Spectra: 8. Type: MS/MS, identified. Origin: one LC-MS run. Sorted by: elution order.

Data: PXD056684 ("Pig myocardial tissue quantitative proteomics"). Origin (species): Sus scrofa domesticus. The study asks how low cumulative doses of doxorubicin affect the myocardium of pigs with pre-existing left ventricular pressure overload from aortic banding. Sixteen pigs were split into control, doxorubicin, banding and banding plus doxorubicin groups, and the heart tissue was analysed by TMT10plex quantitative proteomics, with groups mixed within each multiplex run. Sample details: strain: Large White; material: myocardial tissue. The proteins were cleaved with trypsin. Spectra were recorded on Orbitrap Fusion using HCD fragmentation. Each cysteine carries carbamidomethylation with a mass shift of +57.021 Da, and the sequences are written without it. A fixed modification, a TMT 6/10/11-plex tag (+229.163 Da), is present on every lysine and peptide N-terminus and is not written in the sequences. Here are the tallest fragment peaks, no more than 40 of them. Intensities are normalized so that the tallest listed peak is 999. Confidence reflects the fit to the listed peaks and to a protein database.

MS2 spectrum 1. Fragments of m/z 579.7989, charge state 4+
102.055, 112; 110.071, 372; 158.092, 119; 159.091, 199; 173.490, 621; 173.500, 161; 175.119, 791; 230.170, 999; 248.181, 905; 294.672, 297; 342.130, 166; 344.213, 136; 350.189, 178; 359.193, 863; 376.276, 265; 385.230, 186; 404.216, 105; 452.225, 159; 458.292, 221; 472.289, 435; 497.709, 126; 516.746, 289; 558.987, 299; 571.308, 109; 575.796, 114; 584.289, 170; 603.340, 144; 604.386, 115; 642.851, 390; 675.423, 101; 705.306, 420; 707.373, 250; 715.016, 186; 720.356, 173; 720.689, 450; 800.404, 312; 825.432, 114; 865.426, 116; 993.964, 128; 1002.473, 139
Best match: NQNKPEDEADEWARR [0.99]
Molecular formula: C92[13C]8H156N28[15N]2O33 | Precursor mass error: +0.2 ppm | Share of listed intensity explained: 52% | Cleavages seen: 7 of 14 | Neutral mass: 2315.166 Da | Order taken from the database: Q2-K4, P5-D7, A9-D10, W12-R14
Peak identities: Imm-E (102.055), y1-NH3 (158.092), Imm-W (159.091), y1 (175.119), tag ion (230.170), y4++ (294.672), internal-PED (342.130), b1 (344.213), y5-H2O++ (350.189), y5++ (359.193), y3-NH3 (385.230), y7++ (452.225), b4++ (472.289), y8++ (516.746), y4-NH3 (571.308), b7++ (642.851), b8++ (707.373), b10++ (800.404)

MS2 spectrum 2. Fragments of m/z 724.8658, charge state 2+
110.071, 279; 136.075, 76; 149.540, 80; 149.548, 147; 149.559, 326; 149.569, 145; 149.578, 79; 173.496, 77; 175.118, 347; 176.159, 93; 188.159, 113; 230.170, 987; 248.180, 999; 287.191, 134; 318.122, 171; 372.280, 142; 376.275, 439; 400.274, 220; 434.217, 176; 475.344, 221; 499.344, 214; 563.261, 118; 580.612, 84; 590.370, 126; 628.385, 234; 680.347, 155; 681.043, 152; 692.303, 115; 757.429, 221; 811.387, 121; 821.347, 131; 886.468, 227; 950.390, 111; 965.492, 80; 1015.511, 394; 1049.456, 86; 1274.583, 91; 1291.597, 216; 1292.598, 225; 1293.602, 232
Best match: GLVEEEEVCR [0.99]
Molecular formula: C57[13C]4H102N15[15N]O22S | Precursor mass error: -0.6 ppm | Share of listed intensity explained: 47% | Cleavages seen: 8 of 9 | Neutral mass: 1447.717 Da | Order taken from the database: V8-C9
Peak identities: y1 (175.118), tag ion (230.170), b1 (287.191), y2-NH3 (318.122), a2 (372.280), b2 (400.274), y3 (434.217), b3 (499.344), y4 (563.261), b4 (628.385), y5 (692.303), b5 (757.429), y6 (821.347), b6 (886.468), y7 (950.390), b7 (1015.511), y8 (1049.456)

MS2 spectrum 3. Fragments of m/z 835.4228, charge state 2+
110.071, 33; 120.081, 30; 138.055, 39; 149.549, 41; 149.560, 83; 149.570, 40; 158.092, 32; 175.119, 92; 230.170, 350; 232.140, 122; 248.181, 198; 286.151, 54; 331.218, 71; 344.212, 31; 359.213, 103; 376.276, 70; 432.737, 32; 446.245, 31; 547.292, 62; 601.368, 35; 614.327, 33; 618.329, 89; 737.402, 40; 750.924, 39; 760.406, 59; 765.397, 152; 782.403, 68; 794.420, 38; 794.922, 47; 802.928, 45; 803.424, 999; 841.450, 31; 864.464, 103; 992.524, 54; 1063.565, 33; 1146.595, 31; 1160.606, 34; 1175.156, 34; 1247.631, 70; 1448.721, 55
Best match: ESTAFVQAM(ox)VEGR [0.99]
Molecular formula: C68[13C]4H117N18[15N]O24S | Precursor mass error: -2.0 ppm | Share of listed intensity explained: 71% | Cleavages seen: 10 of 12 | Neutral mass: 1668.831 Da | Order taken from the database: M9-E11
Peak identities: Imm-F (120.081), y1-NH3 (158.092), y1 (175.119), tag ion (230.170), y2 (232.140), a1 (331.218), b1 (359.213), b2 (446.245), b3 (547.292), y6-CH4SO (614.327), b4 (618.329), a5 (737.402), b5 (765.397), prec-CH4SO++ (803.424), y8-CH4SO (841.450), b6 (864.464), b7 (992.524), b8 (1063.565), b9-CH4SO (1146.595), y11-CH4SO (1160.606), y12-CH4SO (1247.631)

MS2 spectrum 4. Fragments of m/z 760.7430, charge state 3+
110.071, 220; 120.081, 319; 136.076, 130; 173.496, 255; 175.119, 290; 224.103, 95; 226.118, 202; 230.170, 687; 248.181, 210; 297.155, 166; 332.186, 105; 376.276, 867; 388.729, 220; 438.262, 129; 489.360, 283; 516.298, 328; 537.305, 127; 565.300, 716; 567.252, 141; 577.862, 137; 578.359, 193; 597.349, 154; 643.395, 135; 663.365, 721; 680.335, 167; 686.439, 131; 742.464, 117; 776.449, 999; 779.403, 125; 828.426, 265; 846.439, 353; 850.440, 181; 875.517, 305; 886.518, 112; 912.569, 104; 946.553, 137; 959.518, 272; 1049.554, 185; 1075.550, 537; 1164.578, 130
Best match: TNAFLVATSAPQAVLYNDR [0.99]
Molecular formula: C99[13C]4H163N26[15N]O31 | Precursor mass error: -1.8 ppm | Share of listed intensity explained: 48% | Cleavages seen: 11 of 18 | Neutral mass: 2279.207 Da | Order taken from the database: T1-A3, T8-A10, P11-Q12, Y16-D18
Peak identities: Imm-F (120.081), Imm-Y (136.076), y1 (175.119), tag ion (230.170), internal-APQ (297.155), b3 (516.298), y4 (567.252), b4 (663.365), y5 (680.335), b5 (776.449), y6 (779.403), y7 (850.440), b6 (875.517), b7 (946.553), y9 (1075.550)

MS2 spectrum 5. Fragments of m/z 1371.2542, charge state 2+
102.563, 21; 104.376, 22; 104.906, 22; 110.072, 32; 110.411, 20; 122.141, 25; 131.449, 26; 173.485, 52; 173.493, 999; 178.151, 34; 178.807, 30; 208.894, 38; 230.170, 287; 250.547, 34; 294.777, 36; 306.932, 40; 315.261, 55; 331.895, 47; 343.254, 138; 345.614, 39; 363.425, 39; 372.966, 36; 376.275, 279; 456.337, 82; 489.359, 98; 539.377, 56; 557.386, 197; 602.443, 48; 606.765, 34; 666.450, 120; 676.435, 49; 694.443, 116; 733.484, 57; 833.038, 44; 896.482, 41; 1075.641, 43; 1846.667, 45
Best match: IITHPNFNGNTLDNDIMLIK [0.90]
Molecular formula: C117[13C]8H203N29[15N]2O35S | Precursor mass error: -1.8 ppm | Share of listed intensity explained: 49% | Cleavages seen: 9 of 19 | Neutral mass: 2740.494 Da | Order taken from the database: P5-D13, N14-I16
Peak identities: Imm-H (110.072), tag ion (230.170), a1 (315.261), b1 (343.254), y1 (376.275), b2 (456.337), y2 (489.359), b3-H2O (539.377), b3 (557.386), y3 (602.443), a4 (666.450), b4-H2O (676.435), b4 (694.443), y4 (733.484), y7 (1075.641)

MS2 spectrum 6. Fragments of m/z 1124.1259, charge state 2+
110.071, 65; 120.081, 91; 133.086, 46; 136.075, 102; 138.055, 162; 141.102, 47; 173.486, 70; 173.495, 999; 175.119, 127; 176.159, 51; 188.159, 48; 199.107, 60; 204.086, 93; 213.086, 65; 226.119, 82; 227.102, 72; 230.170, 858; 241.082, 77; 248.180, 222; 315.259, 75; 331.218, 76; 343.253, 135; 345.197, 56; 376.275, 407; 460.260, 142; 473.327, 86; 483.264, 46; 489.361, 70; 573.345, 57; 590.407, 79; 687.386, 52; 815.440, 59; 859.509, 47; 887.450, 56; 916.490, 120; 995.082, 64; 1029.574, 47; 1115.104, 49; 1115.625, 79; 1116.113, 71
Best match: TELNQTIQELEETLK [0.99]
Molecular formula: C92[13C]8H169N21[15N]2O34 | Precursor mass error: -1.7 ppm | Share of listed intensity explained: 39% | Cleavages seen: 10 of 14 | Neutral mass: 2246.237 Da | Order taken from the database: Q8-E12
Peak identities: tag ion (230.170), b1 (331.218), y1 (376.275), b2 (460.260), y2 (489.361), b3 (573.345), y3 (590.407), b4 (687.386), b5 (815.440), b6 (916.490), b7 (1029.574), prec-NH3++ (1115.625)

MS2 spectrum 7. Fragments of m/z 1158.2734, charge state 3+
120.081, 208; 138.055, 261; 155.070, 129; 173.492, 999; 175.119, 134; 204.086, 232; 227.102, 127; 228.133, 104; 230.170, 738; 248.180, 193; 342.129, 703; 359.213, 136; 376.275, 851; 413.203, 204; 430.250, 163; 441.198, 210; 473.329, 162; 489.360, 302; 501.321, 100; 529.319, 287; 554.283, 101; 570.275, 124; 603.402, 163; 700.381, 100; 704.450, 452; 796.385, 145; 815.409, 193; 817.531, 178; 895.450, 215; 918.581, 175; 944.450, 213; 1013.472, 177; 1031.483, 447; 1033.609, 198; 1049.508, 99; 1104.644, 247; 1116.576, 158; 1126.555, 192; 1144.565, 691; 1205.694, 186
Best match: EAVGNDESLPEDVLNLDDLTADTLTNLK [0.99]
Molecular formula: C143[13C]8H248N34[15N]2O56 | Precursor mass error: +3.2 ppm | Share of listed intensity explained: 71% | Cleavages seen: 17 of 27 | Neutral mass: 3471.798 Da | Order taken from the database: G4-N5, P10-L19
Peak identities: internal-PE (227.102), internal-LN (228.133), tag ion (230.170), internal-PED (342.129), b1 (359.213), y1 (376.275), b2 (430.250), internal-PEDV (441.198), y2 (489.360), a3 (501.321), b3 (529.319), internal-PEDVL (554.283), y3 (603.402), b5 (700.381), y4 (704.450), b6 (815.409), y5 (817.531), y6 (918.581), b7 (944.450), b8-H2O (1013.472), b8 (1031.483), y7 (1033.609), y8 (1104.644), a9 (1116.576), b9-H2O (1126.555), b9 (1144.565), y9 (1205.694)

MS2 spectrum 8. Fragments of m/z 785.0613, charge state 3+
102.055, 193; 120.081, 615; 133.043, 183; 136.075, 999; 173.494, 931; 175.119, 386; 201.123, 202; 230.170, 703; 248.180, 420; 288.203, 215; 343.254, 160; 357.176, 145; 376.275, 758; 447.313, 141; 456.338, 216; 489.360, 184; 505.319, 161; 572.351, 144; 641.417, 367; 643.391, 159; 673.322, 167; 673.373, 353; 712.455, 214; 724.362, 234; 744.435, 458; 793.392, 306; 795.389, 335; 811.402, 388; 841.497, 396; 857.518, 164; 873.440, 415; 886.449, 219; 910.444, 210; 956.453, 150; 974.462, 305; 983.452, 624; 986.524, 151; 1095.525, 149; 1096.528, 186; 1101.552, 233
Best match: EMFGTMGIGVDISLSEQGPR [0.90]
Molecular formula: C98[13C]4H166N25[15N]O33S2 | Precursor mass error: -1.5 ppm | Share of listed intensity explained: 31% | Cleavages seen: 8 of 19 | Neutral mass: 2352.162 Da | Order taken from the database: E1-T5, M6-G7, G9-V10, S13-L14, S15-P19
Peak identities: Imm-E (102.055), Imm-F (120.081), y1 (175.119), tag ion (230.170), y6 (673.322), b5 (795.389), y8 (873.440), b7 (983.452), y9 (986.524), b8 (1096.528), y10 (1101.552)
Likely co-fragmented peptide: TTYESYLGADYITAVANLR [z=3] - y2 (288.203), y5 (572.351), y6 (643.391), y7 (744.435), b5 (811.402), y8 (857.518), b6 (974.462)